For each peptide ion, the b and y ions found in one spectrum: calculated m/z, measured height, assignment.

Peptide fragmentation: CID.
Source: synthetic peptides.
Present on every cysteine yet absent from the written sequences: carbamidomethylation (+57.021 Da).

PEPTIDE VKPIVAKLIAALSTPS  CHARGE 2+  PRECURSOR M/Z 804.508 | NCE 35
228.171 1 b2+
304.150 5 y3+
325.223 1 b3+
391.182 4 y4+
425.300 1 b8++
438.307 2 b4+
504.266 8 y5+
517.360 1 b10++
536.324 2 y11++
537.376 7 b5+
552.879 4 b11++
575.304 10 y6+
608.413 7 b6+
609.421 21 b12++
642.400 2 y13++
646.341 9 y7+
652.937 10 b13++
690.927 10 y14++
703.461 100 b14++
736.508 7 b7+
751.987 10 b15++
759.425 5 y8+
849.592 7 b8+
872.509 1 y9+
962.676 37 b9+
1000.604 5 y10+
1033.713 29 b10+
1071.641 6 y11+
1104.750 28 b11+
1170.709 3 y12+
1217.834 38 b12+
1283.793 1 y13+
1304.866 12 b13+
1380.846 21 y14+
1405.914 34 b14+
1502.967 1 b15+

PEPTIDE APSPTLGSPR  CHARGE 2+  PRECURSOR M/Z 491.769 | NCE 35
169.097 13 b2+
175.119 1 y1+
256.129 25 b3+
265.158 1 y5++
272.172 6 y2+
315.682 3 y6++
353.182 3 b4+
359.204 7 y3+
364.208 42 y7++
407.725 42 y8++
416.225 52 y4+
454.230 3 b5+
456.251 73 y9++
529.309 19 y5+
567.314 12 b6+
624.335 2 b7+
630.357 15 y6+
711.367 2 b8+
727.410 100 y7+
808.420 1 b9+
814.442 61 y8+
911.495 1 y9+

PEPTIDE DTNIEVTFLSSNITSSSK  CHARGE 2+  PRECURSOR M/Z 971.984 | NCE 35
321.177 4 y3+
331.125 2 b3+
408.209 11 y4+
444.209 5 b4+
455.727 1 y9++
509.257 29 y5+
512.269 1 y10++
573.251 7 b5+
585.804 1 y11++
622.341 10 y6+
636.328 1 y12++
672.320 23 b6+
736.384 62 y7+
750.383 1 y14++
773.368 19 b7+
823.416 81 y8+
863.947 2 y16++
910.448 100 y9+
914.470 3 y17++
920.436 26 b8+
1023.532 67 y10+
1033.520 67 b9+
1120.552 45 b10+
1170.600 51 y11+
1207.584 5 b11+
1271.648 66 y12+
1321.627 6 b12+
1370.716 19 y13+
1434.711 35 b13+
1499.759 23 y14+
1535.759 17 b14+
1612.843 2 y15+
1622.791 4 b15+
1709.823 4 b16+
1726.886 1 y16+
1796.855 3 b17+
1827.933 1 y17+

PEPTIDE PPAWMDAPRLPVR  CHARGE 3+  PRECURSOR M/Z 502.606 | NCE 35
175.119 3 y1+
186.124 1 y3++
195.113 1 b2+
266.150 1 b3+
274.187 1 y2+
320.716 1 y5++
369.243 1 y6++
371.240 1 y3+
404.761 100 y7++
452.229 1 b4+
462.275 2 y8++
484.324 8 y4+
511.747 1 b9++
527.795 7 y9++
568.289 1 b10++
583.270 1 b5+
620.835 21 y10++
640.425 1 y5+
656.353 27 y11++
666.350 10 b12++
698.297 31 b6+
704.880 73 y12++
737.478 1 y6+
769.334 1 b7+
808.515 1 y7+
866.387 1 b8+
923.542 1 y8+
1022.488 1 b9+
1054.583 1 y9+

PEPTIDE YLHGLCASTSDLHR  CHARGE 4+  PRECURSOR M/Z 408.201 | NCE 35
142.425 3 y3+++
156.593 9 y2++
175.119 21 y1+
213.135 97 y3++
236.121 1 b4++
243.461 2 y6+++
270.648 8 y4++
272.472 9 y7+++
277.155 6 b2+
292.663 9 b5++
296.151 4 y8+++
312.178 45 y2+
314.164 26 y5++
349.494 37 y9+++
364.688 66 y6++
372.679 70 b6++
387.189 7 y10+++
406.196 1 y11+++
408.197 1 b7++
408.204 1 y7++
414.214 7 b3+
425.262 28 y3+
443.723 100 y8++
451.882 45 y12+++
471.235 5 b4+
485.894 9 b13+++
489.577 38 y13+++
502.237 7 b9++
523.738 57 y9++
540.289 23 y4+
545.753 5 b10++
580.280 2 y10++
584.319 20 b5+
603.266 69 b11++
608.791 3 y11++
627.321 36 y5+
677.320 1 y12++
728.338 6 b13++
728.369 6 y6+
733.862 1 y13++
744.350 12 b6+
815.387 13 b7+
815.401 13 y7+
886.438 1 y8+
902.419 3 b8+
1003.467 1 b9+
1205.526 1 b11+